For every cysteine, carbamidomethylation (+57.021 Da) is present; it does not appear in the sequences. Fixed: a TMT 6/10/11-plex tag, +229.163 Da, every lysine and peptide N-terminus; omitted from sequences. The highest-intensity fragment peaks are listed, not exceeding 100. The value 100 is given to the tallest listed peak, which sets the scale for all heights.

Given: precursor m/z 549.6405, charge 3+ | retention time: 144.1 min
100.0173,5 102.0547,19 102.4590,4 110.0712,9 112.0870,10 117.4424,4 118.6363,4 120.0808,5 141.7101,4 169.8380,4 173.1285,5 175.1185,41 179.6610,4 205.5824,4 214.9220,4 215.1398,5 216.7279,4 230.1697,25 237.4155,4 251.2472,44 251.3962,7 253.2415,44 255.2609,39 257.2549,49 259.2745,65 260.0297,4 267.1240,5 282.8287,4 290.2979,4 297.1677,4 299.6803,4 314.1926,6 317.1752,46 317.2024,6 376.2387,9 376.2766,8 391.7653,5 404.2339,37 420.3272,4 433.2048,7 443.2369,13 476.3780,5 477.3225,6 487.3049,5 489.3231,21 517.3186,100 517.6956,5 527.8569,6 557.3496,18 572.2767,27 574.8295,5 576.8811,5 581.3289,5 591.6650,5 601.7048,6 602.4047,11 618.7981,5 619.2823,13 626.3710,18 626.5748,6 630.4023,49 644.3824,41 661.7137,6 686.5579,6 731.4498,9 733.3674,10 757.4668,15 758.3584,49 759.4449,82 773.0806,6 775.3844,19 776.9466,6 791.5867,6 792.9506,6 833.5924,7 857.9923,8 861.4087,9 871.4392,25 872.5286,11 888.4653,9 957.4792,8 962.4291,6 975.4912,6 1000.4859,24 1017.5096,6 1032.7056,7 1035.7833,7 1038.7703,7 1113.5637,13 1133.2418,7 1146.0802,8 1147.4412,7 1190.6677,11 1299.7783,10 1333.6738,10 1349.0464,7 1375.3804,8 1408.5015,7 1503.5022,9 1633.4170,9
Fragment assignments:
m/z 102.05: imm. E
m/z 112.09: imm. R-NH3
m/z 175.12: y1
m/z 230.17: intact tag
m/z 314.19: y2-NH3
m/z 317.20: b1
m/z 376.24: a2
m/z 404.23: b2
m/z 443.24: y3-NH3
m/z 489.32: a3
m/z 517.32: b3
m/z 572.28: y4-NH3
m/z 602.40: a4
m/z 630.40: b4
m/z 731.45: a5
m/z 758.36: y5-NH3
m/z 759.44: b5
m/z 775.38: y5
m/z 871.44: y6-NH3
m/z 872.53: b6
m/z 888.47: y6
m/z 1000.49: y7-NH3
m/z 1017.51: y7
m/z 1113.56: y8-NH3
Suggested sequence: SSLLELWEERR (99%)
Modified residues: only the fixed ones | Matched intensity: 44% | Bond coverage: 7 of 10 | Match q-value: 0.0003 | Protein: Spectrin alpha (MGAL_10B045158, A0A8B6D810) | Location: 453-463 | Organism: Mytilus galloprovincialis | Neutral mass: 1645.900 Da

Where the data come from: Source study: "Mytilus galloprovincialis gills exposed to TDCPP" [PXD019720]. The origin of the sample is Mytilus galloprovincialis. Sample conditions: run type: fraction series; material: gills; mixed conditions: control, solvent control (acetone) and TDCPP 10 µg/L at 7 and 28 days; extract: high pH reversed-phase peptide fraction; fraction: fraction 6. Digestion enzyme: trypsin. Data acquired on LTQ Orbitrap Elite.